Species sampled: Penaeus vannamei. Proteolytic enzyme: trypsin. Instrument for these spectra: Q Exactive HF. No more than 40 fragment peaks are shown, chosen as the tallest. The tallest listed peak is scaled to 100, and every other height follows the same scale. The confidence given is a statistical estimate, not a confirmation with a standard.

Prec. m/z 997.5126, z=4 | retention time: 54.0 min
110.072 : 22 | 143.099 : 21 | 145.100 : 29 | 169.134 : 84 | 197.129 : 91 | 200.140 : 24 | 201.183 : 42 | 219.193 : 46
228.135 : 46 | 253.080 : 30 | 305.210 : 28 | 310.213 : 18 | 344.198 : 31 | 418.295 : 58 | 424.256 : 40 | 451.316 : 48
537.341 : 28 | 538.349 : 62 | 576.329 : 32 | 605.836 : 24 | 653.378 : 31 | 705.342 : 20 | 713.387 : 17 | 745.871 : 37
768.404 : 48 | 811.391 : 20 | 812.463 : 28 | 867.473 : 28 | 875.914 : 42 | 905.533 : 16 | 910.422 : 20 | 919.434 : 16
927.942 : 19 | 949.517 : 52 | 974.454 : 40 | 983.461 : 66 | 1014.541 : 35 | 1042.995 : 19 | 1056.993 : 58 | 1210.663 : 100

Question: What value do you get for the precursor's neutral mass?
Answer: Using (m/z − 1.00728) × 4, the mass is 3986.021 Da.

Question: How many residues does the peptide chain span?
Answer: Number of residues: 29.

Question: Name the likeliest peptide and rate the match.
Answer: [+304.2054]-GVDHVHPEWEMESQFPVINLQPVFVDDSK[+304.2054]
How sure: almost certain

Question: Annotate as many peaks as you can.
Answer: 110.072: H immonium | 169.134: int PV-CO | 197.129: int PV | 200.140: int IN-CO | 228.135: int IN | 310.213: int PVI | 344.198: int FPV | 424.256: int PVIN | 451.316: y1 | 537.341: int PVINL | 538.349: y2 | 576.329: b3 | 605.836: y8++ | 653.378: y3 | 713.387: b4 | 745.871: b10++ | 768.404: y4 | 811.391: b11++ | 812.463: b5 | 867.473: y5 | 875.914: b12++ | 910.422: b13-H2O++ | 919.434: b13++ | 949.517: b6 | 974.454: b14-H2O++ | 983.461: b14++ | 1014.541: y6 | 1056.993: b15++ | 1210.663: y8

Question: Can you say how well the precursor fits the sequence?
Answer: That is an error of +2.0 ppm, since the calculated m/z is 997.5106.

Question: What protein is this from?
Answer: glutamyl aminopeptidase (C7M84_011596, A0A3R7NYB6), residues 170 to 198.

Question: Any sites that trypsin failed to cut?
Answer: The peptide contains none.

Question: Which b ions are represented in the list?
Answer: b3, b4, b5, b6, b10, b11, b12, b13, b14 and b15.